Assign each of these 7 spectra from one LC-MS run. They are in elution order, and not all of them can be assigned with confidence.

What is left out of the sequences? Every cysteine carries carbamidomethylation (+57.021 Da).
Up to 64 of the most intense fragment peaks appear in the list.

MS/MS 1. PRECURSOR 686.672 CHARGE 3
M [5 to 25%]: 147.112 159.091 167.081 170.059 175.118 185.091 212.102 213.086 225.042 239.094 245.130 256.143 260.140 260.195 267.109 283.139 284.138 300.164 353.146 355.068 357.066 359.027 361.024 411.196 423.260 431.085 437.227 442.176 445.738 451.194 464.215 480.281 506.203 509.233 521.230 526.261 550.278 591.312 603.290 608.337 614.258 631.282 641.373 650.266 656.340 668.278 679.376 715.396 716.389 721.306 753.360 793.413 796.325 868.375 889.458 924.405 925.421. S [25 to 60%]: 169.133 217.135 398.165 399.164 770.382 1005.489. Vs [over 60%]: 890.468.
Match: LMKPN(deam)ANPWDPNAQGYLK
Assignment confidence: fairly high
Formula: C93H140N24O27S; Bonds covered: 12 of 17; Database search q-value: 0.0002
Annotation: 147.112 = y1 | 159.091 = W immonium | 185.091 = int PN(deam)-CO | 212.102 = int NP | 213.086 = int PN(deam) | 217.135 = a2 | 245.130 = b2 | 256.143 = int PW-CO | 260.140 = int MK | 260.195 = y2 | 283.139 = int ANP | 284.138 = int PW | 398.165 = int PN(deam)AN | 399.164 = int PWD | 411.196 = int PNAQ | 423.260 = y3 | 437.227 = y8-NH3++ | 445.738 = y8++ | 480.281 = y4 | 591.312 = y5-NH3 | 608.337 = y5 | 631.282 = int PNAQGY | 656.340 = b6 | 679.376 = y6 | 753.360 = b7-NH3 | 770.382 = b7 | 793.413 = y7 | 890.468 = y8 | 1005.489 = y9

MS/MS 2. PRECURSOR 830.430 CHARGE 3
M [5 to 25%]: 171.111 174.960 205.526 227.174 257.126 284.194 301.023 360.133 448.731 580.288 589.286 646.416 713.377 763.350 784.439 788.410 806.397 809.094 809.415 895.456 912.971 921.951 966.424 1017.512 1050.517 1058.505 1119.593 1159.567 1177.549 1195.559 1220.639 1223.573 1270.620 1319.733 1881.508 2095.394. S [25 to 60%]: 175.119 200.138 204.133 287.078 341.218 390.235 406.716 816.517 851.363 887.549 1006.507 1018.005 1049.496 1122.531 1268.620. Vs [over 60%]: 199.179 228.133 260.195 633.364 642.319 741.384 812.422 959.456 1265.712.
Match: LRDAADVAM(ox)YTPGSHAGLSVSILK via the M+1 peak
Assignment confidence: fairly high
Formula: C108H178N30O35S; Bonds covered: 11 of 23; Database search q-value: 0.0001
Annotation: 171.111 = int VA | 199.179 = int IL-CO | 227.174 = int IL | 260.195 = y2 | 406.716 = b8++ | 633.364 = y13++ | 642.319 = b6 | 646.416 = y6 | 741.384 = b7 | 812.422 = b8 | 816.517 = y8 | 887.549 = y9 | 895.456 = b9-CH4SO | 921.951 = b18++ | 959.456 = b9 | 1049.496 = b21-H2O++ | 1058.505 = b21++ | 1122.531 = b10 | 1159.567 = b11-CH4SO | 1223.573 = b11 | 1265.712 = y13

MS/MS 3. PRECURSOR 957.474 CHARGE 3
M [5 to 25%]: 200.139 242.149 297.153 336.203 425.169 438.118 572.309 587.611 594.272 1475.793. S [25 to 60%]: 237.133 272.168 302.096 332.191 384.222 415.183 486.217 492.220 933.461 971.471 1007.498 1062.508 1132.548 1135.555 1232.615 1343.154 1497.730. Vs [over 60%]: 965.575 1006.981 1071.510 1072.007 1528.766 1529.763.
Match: AIGEDLKEACQRPPVNLWGELCGQK via the M+2 peak
Assignment confidence: fairly high
Formula: C123H198N36O39S2; Bonds covered: 10 of 24; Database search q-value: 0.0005
Annotation: 242.149 = b3 | 302.096 = int GED | 332.191 = y3 | 486.217 = b5 | 492.220 = y4 | 594.272 = y10-NH3++ | 971.471 = y16++ | 1006.981 = y17++ | 1062.508 = y18-H2O++ | 1071.510 = y18++ | 1072.007 = y18++ iso1 | 1132.548 = b20++ | 1135.555 = y19++ | 1497.730 = y13

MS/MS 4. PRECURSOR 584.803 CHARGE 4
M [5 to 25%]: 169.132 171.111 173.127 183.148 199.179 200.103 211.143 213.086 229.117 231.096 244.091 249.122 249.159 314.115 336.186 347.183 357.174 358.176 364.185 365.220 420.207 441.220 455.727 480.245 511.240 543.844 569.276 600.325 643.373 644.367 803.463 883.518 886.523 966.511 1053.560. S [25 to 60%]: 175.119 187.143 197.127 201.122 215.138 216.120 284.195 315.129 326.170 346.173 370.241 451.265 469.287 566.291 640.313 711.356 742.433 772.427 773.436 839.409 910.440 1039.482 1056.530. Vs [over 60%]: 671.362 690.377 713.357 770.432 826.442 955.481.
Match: RAQLMAVLDQAVEAGAAAQHER via the M+1 peak
Assignment confidence: high
Formula: C97H163N33O32S; Bonds covered: 13 of 21; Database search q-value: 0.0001
Annotation: 175.119 = y1 | 200.103 = int AGA | 284.195 = int AVL | 315.129 = int DQA | 336.186 = b6++ | 357.174 = int LDQ | 420.207 = y8++ | 441.220 = y3 | 455.727 = y9++ | 469.287 = b4 | 511.240 = y10-H2O++ | 569.276 = y4 | 600.325 = b5 | 640.313 = y5 | 643.373 = a6 | 671.362 = b6 | 711.356 = y6 | 742.433 = a7 | 770.432 = b7 | 839.409 = y8 | 883.518 = b8 | 910.440 = y9 | 1039.482 = y10

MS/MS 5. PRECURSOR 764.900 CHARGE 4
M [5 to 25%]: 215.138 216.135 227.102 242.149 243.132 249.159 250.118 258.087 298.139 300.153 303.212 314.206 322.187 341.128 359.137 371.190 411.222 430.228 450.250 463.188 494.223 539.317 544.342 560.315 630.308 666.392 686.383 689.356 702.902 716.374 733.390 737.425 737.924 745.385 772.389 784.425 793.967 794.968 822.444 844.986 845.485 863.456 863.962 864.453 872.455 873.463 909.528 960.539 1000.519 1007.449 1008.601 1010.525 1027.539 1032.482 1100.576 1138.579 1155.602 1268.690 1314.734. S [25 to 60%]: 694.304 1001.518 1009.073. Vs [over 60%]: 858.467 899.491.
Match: ATFKPEALPCTLSAGELIQQPIEAADRK via the M+2 peak
Assignment confidence: fairly high
Formula: C134H220N36O43S; Bonds covered: 11 of 27; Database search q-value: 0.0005
Annotation: 298.139 = int PEA | 300.153 = int GEL | 303.212 = y2 | 341.128 = int PCT-H2O | 359.137 = int PCT | 371.190 = int AGEL | 411.222 = int PEAL | 450.250 = y8++ | 560.315 = y5 | 689.356 = y6 | 745.385 = b7 | 784.425 = y14++ | 858.467 = b8 | 863.456 = y16++ | 863.962 = y16++ iso1 | 899.491 = y8 | 1010.525 = y9-NH3 | 1027.539 = y9 | 1138.579 = y10-NH3 | 1155.602 = y10 | 1268.690 = y11

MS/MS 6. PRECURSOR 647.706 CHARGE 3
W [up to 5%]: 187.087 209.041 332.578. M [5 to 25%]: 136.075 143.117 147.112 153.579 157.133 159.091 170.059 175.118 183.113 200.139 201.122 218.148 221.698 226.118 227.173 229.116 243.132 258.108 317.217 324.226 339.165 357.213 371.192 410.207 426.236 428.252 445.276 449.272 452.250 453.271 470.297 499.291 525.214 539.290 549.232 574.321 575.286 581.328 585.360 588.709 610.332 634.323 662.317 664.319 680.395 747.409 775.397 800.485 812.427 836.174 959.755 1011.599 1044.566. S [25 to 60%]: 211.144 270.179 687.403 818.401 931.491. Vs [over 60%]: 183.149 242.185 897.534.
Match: K(fo)ISSMKDLLPILEQVAK
Assignment confidence: medium
Runners-up: (fo)-KISSMKDLLPILEQVAK, very low
Annotation under the best match: 147.112 = y1 | 183.149 = int LP-CO | 200.139 = y2-H2O | 201.122 = y2-NH3 | 211.144 = int LP | 218.148 = y2 | 227.173 = int LL | 229.116 = int DL | 242.185 = a2 | 243.132 = int LE | 258.108 = int EQ | 270.179 = b2 | 317.217 = y3 | 324.226 = int LLP | 357.213 = b3 | 371.192 = int LEQ | 426.236 = b4-H2O | 428.252 = y4-NH3 | 445.276 = y4 | 449.272 = y8++ | 453.271 = int PILE | 470.297 = int KDLL | 574.321 = y5 | 575.286 = b5 | 581.328 = int PILEQ | 680.395 = int PILEQV | 687.403 = y6 | 800.485 = y7 | 818.401 = b7 | 897.534 = y8 | 931.491 = b8 | 1044.566 = b9

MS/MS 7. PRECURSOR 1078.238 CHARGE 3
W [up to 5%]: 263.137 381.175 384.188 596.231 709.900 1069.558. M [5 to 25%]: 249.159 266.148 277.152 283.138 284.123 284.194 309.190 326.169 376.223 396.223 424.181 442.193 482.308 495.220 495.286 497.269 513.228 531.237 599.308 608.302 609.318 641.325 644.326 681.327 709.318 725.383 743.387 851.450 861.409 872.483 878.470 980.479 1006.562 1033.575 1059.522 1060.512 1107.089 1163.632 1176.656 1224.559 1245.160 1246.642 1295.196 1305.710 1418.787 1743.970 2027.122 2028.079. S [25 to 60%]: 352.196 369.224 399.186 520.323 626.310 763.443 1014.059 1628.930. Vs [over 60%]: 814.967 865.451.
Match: ETAGTALVYIGEPSVDPLIEGLKDKDFVVR via the M+1 peak
Assignment confidence: high
Formula: C146H235N35O47; Bonds covered: 15 of 29; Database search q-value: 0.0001
Annotation: 249.159 = int YI-CO | 263.137 = int VY | 277.152 = int YI | 284.123 = b3-H2O | 284.194 = int ALV | 326.169 = int DPL | 376.223 = int LVY | 399.186 = int PSVD | 442.193 = b5-H2O | 513.228 = b6-H2O | 520.323 = y4 | 531.237 = b6 | 609.318 = int PSVDPL | 626.310 = b7-H2O | 644.326 = b7 | 709.900 = y12++ | 725.383 = b8-H2O | 743.387 = b8 | 763.443 = y6 | 814.967 = y14++ | 872.483 = y15++ | 878.470 = y7 | 1006.562 = y8 | 1014.059 = y18++ | 1107.089 = y20++ | 1163.632 = y21++ | 1176.656 = y10 | 1245.160 = y22++ | 1305.710 = y11 | 1418.787 = y12 | 1628.930 = y14 | 1743.970 = y15 | 2027.122 = y18

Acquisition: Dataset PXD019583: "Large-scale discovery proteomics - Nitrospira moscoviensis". Species: Nitrospira moscoviensis. Conditions of this sample: run type: fraction series; strain: M-1; genome: NZ_CP011801.1; material: cells; medium: NOB mineral salts medium with nitrite; setting: membrane bioreactor, steady state; extract: soluble protein fraction, high pH reversed-phase fractionated; fraction: high pH fraction 6. Digest: trypsin. Source instrument: Q Exactive.